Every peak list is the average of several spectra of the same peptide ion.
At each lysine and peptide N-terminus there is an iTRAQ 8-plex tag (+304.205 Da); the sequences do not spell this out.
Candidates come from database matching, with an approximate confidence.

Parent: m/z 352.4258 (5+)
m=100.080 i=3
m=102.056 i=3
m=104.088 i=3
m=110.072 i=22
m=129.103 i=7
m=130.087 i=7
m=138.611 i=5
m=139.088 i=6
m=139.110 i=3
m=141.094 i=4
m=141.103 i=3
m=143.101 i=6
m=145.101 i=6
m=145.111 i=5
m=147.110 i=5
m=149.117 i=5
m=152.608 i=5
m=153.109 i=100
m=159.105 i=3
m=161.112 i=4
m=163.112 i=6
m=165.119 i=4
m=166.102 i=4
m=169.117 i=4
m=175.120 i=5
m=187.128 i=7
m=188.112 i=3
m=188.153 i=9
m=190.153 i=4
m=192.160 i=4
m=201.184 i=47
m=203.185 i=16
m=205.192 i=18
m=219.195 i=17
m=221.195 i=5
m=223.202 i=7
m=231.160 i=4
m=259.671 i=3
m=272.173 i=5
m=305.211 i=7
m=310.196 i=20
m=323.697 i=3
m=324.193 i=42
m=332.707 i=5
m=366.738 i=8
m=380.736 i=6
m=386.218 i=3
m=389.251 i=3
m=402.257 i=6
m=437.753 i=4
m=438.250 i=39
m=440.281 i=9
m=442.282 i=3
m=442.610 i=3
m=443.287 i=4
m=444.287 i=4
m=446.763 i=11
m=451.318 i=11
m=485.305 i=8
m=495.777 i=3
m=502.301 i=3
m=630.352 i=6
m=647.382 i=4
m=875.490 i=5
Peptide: RGEIDKK, secure
Modifications: only the fixed ones; Chemical formula: C56[13C]21H136N21[15N]3O21; Calculated monoisotopic mass: 1757.0927 Da; Intensity explained: 23%; Backbone bonds with an ion: 6 of 6; Residues whose order the peaks leave open: none
Peak assignments:
m=100.080 i=3 = ?
m=102.056 i=3 = imm(E)
m=104.088 i=3 = ?
m=110.072 i=22 = ?
m=129.103 i=7 = ?
m=130.087 i=7 = ?
m=138.611 i=5 = ?
m=139.088 i=6 = ?
m=139.110 i=3 = ?
m=141.094 i=4 = ?
m=141.103 i=3 = ?
m=143.101 i=6 = ?
m=145.101 i=6 = ?
m=145.111 i=5 = ?
m=147.110 i=5 = ?
m=149.117 i=5 = ?
m=152.608 i=5 = ?
m=153.109 i=100 = ?
m=159.105 i=3 = ?
m=161.112 i=4 = ?
m=163.112 i=6 = ?
m=165.119 i=4 = ?
m=166.102 i=4 = ?
m=169.117 i=4 = ?
m=175.120 i=5 = ?
m=187.128 i=7 = ?
m=188.112 i=3 = ?
m=188.153 i=9 = ?
m=190.153 i=4 = ?
m=192.160 i=4 = ?
m=201.184 i=47 = ?
m=203.185 i=16 = ?
m=205.192 i=18 = ?
m=219.195 i=17 = ?
m=221.195 i=5 = ?
m=223.202 i=7 = ?
m=231.160 i=4 = b1++
m=259.671 i=3 = b2++
m=272.173 i=5 = ?
m=305.211 i=7 = cleaved tag
m=310.196 i=20 = ?
m=323.697 i=3 = ?
m=324.193 i=42 = b3++
m=332.707 i=5 = ?
m=366.738 i=8 = ?
m=380.736 i=6 = b4++
m=386.218 i=3 = ?
m=389.251 i=3 = ?
m=402.257 i=6 = ?
m=437.753 i=4 = ?
m=438.250 i=39 = b5++
m=440.281 i=9 = precursor++++
m=442.282 i=3 = ?
m=442.610 i=3 = ?
m=443.287 i=4 = ?
m=444.287 i=4 = ?
m=446.763 i=11 = ?
m=451.318 i=11 = y1
m=485.305 i=8 = ?
m=495.777 i=3 = ?
m=502.301 i=3 = ?
m=630.352 i=6 = b3-NH3
m=647.382 i=4 = b3
m=875.490 i=5 = b5

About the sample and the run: The sample was prepared from Escherichia coli. The technique used to fragment the peptides was HCD.